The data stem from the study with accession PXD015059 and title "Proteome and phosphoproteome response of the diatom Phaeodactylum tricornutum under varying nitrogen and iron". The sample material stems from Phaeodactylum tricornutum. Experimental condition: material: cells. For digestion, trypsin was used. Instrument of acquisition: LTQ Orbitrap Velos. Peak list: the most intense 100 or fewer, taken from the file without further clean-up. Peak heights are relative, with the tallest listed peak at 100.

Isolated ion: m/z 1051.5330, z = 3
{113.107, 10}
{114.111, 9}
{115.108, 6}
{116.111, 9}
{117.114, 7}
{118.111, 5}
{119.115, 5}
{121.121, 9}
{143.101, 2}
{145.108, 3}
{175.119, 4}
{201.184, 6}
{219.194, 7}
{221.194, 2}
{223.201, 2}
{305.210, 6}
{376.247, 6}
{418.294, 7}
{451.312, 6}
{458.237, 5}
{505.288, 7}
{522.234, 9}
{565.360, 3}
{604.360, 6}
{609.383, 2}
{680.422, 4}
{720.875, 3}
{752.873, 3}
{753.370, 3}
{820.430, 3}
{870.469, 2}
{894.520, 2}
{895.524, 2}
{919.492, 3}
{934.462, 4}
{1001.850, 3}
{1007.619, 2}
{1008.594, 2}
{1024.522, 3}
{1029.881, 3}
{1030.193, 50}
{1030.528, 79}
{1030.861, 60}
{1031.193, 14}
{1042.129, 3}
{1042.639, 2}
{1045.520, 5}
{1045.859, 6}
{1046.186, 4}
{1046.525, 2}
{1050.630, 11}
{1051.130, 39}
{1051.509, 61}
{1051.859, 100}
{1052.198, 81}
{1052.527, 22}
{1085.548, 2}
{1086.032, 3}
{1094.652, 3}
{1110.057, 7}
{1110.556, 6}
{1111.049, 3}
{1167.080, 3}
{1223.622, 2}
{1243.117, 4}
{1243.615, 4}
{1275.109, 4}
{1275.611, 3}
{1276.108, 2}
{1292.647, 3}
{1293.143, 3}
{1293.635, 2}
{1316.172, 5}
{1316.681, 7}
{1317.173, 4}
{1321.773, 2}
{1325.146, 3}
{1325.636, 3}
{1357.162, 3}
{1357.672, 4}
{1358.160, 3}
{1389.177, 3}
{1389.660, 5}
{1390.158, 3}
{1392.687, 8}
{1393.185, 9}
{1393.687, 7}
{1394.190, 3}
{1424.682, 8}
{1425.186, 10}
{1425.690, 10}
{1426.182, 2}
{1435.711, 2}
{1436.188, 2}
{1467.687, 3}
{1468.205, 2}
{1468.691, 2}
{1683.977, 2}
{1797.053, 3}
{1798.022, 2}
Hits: {"[iTRAQ8plex]-AEVSQ[Deamidated]VGTISANADREIGDLIADAM[Oxidation]ER": "90%"}
Molecular formula: C123[13C]7H218N37[15N]O50S
Neutral mass: 3151.577 Da
Fragment annotation: 113.107 -> reporter ion | 114.111 -> reporter ion | 115.108 -> reporter ion | 116.111 -> reporter ion | 117.114 -> reporter ion | 118.111 -> reporter ion | 119.115 -> reporter ion | 121.121 -> reporter ion | 175.119 -> y1 | 305.210 -> intact tag | 376.247 -> b1 | 458.237 -> y4-CH4SO | 505.288 -> b2 | 522.234 -> y4 | 604.360 -> b3 | 720.875 -> y13-CH4SO^2 | 752.873 -> y13^2 | 753.370 -> y13^2 iso1 | 820.430 -> b5 | 870.469 -> y8-CH4SO | 919.492 -> b6 | 934.462 -> y8 | 1030.193 -> prec-CH4SO^3 | 1030.528 -> prec-CH4SO^3 iso1 | 1030.861 -> prec-CH4SO^3 iso2 | 1031.193 -> prec-CH4SO^3 iso3 | 1045.520 -> prec-H2O^3 | 1045.859 -> prec-H2O^3 iso1 | 1046.186 -> prec-H2O^3 iso2 | 1046.525 -> prec-H2O^3 iso3 | 1110.057 -> b19^2 | 1110.556 -> b19^2 iso1 | 1111.049 -> b19^2 iso2 | 1167.080 -> y22^2 | 1243.117 -> y24-CH4SO^2 | 1243.615 -> y24-CH4SO^2 iso1 | 1275.109 -> y24^2 | 1275.611 -> y24^2 iso1 | 1276.108 -> y24^2 iso2 | 1316.172 -> b23^2 | 1316.681 -> b23^2 iso1 | 1317.173 -> b23^2 iso2 | 1357.162 -> y26-CH4SO^2 | 1357.672 -> y26-CH4SO^2 iso1 | 1389.177 -> y26^2